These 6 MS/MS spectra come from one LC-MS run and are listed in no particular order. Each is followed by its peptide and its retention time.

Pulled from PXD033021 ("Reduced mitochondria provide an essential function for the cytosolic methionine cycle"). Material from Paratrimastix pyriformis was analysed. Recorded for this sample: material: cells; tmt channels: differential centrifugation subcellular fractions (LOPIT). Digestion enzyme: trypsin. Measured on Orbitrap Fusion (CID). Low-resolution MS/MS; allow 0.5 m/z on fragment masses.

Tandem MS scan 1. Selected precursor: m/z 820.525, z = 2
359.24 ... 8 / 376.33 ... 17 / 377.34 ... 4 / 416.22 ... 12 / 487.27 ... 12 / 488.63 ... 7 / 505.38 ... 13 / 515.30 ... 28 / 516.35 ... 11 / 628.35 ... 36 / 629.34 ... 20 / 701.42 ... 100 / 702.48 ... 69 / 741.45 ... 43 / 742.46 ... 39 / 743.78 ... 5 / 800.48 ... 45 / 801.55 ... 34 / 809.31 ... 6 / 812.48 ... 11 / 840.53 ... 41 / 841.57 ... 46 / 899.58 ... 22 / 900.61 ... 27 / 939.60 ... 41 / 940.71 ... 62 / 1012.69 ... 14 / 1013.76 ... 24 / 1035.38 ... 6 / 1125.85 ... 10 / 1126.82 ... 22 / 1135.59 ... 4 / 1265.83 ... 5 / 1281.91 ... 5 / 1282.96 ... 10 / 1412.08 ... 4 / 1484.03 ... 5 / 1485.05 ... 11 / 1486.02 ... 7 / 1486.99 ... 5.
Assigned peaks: y1 +K(tmt) 376.33; y2 +E 505.38; y4 +PV 701.42; y5 +V 800.48; y6 +V 899.58; y7 +L 1012.69; y8 +L 1125.85; y10 +GV 1281.91; b1 +(tmt)-E 359.24; b2 +G 416.22; b3 +V 515.30; b4 +L 628.35; b5 +L 741.45; b6 +V 840.53; b7 +V 939.60; b9 +PV 1135.59; a3 or y2-H2O 487.27; y1 isotope 377.34; b3 isotope 516.35
Proposed sequence: (tmt)-EGVLLVVPVEK(tmt)
ID confidence: near certain, 99%
Retention time: 126.2 min

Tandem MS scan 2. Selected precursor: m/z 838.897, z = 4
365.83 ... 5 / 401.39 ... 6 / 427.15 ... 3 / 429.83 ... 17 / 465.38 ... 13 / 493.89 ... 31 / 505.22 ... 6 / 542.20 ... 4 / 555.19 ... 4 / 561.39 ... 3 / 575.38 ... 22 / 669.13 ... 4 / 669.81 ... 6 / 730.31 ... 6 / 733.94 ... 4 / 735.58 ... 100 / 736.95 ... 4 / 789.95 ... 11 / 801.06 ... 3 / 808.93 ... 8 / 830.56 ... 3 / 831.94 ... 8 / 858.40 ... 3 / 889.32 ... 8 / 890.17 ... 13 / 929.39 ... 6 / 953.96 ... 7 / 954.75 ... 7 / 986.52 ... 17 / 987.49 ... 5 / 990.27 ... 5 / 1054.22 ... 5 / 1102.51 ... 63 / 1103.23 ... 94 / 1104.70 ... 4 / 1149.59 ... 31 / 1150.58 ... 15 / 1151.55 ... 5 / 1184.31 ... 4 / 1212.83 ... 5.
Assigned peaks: y10++ 733.94; y12++ +PV 831.94; y13++ +D 889.32; y14++ +E 953.96; y16++ +EA 1054.22; y17++ +P 1102.51; y17+++ 735.58; y18++ +Y 1184.31; y18+++ 789.95; y19++ +G 1212.83; b2 +(tmt)-C(cam)D 505.22; b4 +PQ 730.31; b6 +AG 858.40; b6++ 429.83; b7 +A 929.39; b7++ 465.38; b8 +G 986.52; b8++ 493.89; b9 +Y 1149.59; b9++ 575.38; b8 isotope 987.49; b9 isotope 1150.58
Proposed sequence: (tmt)-C(cam)DPQAGAGYPEAEDPVEGPTC(cam)VYHFK(tmt)
ID confidence: near certain, 99%
Retention time: 104.9 min

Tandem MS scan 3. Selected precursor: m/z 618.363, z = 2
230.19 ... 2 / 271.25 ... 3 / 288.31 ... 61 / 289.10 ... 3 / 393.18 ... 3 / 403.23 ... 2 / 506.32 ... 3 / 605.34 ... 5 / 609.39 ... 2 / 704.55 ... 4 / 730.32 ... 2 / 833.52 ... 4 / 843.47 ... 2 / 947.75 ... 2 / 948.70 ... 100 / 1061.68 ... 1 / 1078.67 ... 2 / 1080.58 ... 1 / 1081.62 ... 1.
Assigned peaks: y2 +IR 288.31; y3 +D 403.23; y7 843.47; b1 +(tmt)-Y 393.18; b2 +I 506.32; b3 +V 605.34; b4 +V 704.55; b5 +E 833.52; b6 +D 948.70; b7 +I 1061.68; y2-NH3 271.25; precursor-H2O++ 609.39
Proposed sequence: (tmt)-YIVVEDIR
ID confidence: near certain, 99%
Retention time: 98.2 min

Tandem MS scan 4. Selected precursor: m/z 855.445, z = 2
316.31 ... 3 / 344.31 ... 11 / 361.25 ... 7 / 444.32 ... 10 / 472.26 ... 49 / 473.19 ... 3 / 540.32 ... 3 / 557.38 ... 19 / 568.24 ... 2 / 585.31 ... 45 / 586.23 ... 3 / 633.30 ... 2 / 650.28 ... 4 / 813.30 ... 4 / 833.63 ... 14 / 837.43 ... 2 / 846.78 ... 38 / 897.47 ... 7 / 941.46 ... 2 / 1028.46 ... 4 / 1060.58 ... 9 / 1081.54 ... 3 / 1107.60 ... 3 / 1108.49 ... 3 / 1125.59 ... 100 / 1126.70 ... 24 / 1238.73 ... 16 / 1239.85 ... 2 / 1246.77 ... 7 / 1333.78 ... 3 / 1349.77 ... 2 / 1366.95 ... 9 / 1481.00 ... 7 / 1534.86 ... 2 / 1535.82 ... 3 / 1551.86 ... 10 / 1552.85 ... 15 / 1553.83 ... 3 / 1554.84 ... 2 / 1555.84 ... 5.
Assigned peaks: y5 650.28; y6 +Y 813.30; y7 +Q 941.46; y8 +S 1028.46; y9 +P 1125.59; y10 +I 1238.73; y11 +Q 1366.95; b1 +(tmt)-N 344.31; b2 +Q 472.26; b3 +I 585.31; b6 +PSQ 897.47; b7 +Y 1060.58; b8 +W 1246.77; b9 +S 1333.78; b11 +TT 1535.82; y5-NH3 633.30; y9-H2O 1107.60; y11-NH3 1349.77; b3-NH3 568.24; a1 316.31; a2 444.32; a3 557.38; precursor-H2O++ 846.78; b2 isotope 473.19; b3 isotope 586.23; y9 isotope 1126.70; y10 isotope 1239.85
Proposed sequence: (tmt)-NQIPSQYWSTTR
ID confidence: near certain, 99%
Retention time: 83.7 min

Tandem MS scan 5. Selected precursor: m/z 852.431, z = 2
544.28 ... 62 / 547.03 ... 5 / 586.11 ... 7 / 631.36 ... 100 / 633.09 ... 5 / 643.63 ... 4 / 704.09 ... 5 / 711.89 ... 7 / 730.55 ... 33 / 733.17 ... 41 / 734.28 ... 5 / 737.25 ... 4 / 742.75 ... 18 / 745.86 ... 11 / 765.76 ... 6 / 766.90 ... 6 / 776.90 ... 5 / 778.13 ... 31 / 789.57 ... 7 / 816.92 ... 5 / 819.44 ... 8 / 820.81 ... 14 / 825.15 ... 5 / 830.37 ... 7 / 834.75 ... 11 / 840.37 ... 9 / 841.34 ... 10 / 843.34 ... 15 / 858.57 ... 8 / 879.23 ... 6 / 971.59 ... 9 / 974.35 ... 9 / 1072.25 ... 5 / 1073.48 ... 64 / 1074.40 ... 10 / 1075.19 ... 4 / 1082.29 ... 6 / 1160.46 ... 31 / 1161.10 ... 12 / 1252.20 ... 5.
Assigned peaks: y3 +PAK(tmt) 544.28; y4 +S 631.36; y5 +V 730.55; y6 +Q 858.57; y7 +L 971.59; b4 547.03; b5 +W 733.17; b7 +LQ 974.35; b8 +V 1073.48; b9 +S 1160.46; precursor-H2O++ 843.34; b5 isotope 734.28; b8 isotope 1074.40
Proposed sequence: (ac)-MEEDWLQVSPAK(tmt)
ID confidence: near certain, 99%
Retention time: 144.9 min

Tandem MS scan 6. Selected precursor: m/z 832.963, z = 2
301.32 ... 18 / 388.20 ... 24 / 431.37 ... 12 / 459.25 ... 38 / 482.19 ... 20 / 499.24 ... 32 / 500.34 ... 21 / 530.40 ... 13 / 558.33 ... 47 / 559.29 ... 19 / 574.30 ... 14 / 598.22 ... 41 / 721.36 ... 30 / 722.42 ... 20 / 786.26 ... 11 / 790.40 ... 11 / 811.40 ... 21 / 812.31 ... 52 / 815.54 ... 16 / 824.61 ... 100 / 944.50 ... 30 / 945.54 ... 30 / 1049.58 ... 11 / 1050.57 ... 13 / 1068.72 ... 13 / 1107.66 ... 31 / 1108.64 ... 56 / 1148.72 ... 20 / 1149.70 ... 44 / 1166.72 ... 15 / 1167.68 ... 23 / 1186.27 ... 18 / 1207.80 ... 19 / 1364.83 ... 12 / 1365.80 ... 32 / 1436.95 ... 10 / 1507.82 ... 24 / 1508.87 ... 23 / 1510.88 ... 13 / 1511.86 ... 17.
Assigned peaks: y4 499.24; y5 +V 598.22; y9 944.50; y10 +Y 1107.66; y13 +SAV 1364.83; b1 +(tmt)-A 301.32; b2 +S 388.20; b3 +A 459.25; b4 +V 558.33; b5 +Y 721.36; b10 1166.72; y4-NH3 482.19; b9-H2O 1049.58; a3 431.37; a4 530.40; b4 isotope 559.29
Proposed sequence: (tmt)-ASAVYGTTSVPLNR
ID confidence: near certain, 99%
Retention time: 81.8 min